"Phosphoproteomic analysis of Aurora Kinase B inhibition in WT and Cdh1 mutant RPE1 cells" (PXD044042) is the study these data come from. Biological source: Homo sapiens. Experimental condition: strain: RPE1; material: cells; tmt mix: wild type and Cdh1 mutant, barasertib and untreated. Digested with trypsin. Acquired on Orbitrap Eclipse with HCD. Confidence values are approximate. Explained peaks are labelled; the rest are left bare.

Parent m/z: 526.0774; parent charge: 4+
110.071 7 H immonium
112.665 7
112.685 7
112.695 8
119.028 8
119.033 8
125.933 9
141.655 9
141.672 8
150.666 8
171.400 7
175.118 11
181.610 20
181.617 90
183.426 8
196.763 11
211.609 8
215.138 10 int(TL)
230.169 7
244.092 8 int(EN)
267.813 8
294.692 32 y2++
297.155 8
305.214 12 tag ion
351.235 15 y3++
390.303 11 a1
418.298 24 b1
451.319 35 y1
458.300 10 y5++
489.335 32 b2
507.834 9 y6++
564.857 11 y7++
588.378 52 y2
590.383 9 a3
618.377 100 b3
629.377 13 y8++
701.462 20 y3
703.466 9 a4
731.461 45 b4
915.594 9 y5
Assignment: [+304.2071]-IAELLENVTLIHK[+304.2071] (confidence 99%)
Mods: a TMTpro tag on the N-terminus and a TMTpro tag on K13
Molecular formula: C84[13C]14H167N19[15N]4O26
Precursor error: +0.1 ppm
Explained intensity: 66%
Bonds covered: 11 of 12
From protein: Ubiquitin carboxyl-terminal hydrolase 10 (USP10, Q14694)
Residues: 396-408
Taxon: Homo sapiens